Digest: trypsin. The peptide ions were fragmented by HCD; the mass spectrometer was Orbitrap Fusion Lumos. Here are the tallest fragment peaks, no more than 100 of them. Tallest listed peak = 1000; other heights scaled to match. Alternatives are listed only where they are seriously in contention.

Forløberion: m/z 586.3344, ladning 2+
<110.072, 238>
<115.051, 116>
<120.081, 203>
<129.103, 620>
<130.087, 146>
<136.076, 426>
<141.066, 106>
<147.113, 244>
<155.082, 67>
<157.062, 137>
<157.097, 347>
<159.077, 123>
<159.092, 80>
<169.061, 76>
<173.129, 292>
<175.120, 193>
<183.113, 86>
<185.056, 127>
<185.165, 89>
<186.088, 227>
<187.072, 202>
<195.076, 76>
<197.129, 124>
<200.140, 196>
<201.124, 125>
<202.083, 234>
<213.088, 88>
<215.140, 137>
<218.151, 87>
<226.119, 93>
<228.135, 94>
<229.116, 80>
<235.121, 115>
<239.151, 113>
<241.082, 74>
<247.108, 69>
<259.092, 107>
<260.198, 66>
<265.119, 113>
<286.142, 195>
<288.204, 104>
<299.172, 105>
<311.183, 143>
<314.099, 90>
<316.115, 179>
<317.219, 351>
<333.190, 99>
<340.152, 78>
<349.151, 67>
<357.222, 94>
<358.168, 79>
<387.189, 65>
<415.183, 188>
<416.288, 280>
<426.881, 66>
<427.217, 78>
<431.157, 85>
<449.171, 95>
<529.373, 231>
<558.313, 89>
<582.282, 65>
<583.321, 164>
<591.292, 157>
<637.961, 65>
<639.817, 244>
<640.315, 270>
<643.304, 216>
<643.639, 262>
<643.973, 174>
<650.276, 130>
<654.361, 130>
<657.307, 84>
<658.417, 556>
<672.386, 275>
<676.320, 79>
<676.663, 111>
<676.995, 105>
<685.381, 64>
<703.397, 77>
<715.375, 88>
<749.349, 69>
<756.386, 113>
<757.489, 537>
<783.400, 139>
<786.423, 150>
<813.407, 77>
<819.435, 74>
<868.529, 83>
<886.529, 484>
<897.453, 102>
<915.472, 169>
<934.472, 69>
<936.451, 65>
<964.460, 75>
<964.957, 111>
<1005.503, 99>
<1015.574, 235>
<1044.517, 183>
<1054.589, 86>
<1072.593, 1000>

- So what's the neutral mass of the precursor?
  1170.654 Da. Working: subtract the proton mass 1.00728 from the m/z, then multiply by 2.

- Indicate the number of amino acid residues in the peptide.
  11 residues.

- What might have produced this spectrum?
  VGEEVEIVGIK
Match probability: 99%

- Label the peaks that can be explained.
  147.113 [y1] | 260.198 [y2] | 317.219 [y3] | 416.288 [y4] | 529.373 [y5] | 658.417 [y6] | 757.489 [y7] | 886.529 [y8] | 1015.574 [y9] | 1072.593 [y10] | 157.097 [b2] | 286.142 [b3] | 415.183 [b4] | 643.304 [b6] | 756.386 [b7] | 130.087 [y1-NH3] | 1054.589 [y10-H2O] | 129.103 [a2] | 387.189 [a4] | 316.115 [GEE internal]

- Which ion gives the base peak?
  At m/z 1072.593 the ion is y10, which denotes the last 10 residues (GEEVEIVGIK), charge 1+.

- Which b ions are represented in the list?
  b2, b3, b4, b6 and b7.

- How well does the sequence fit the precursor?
  The calculated value is m/z 586.3321, and the resulting error is +4.0 ppm.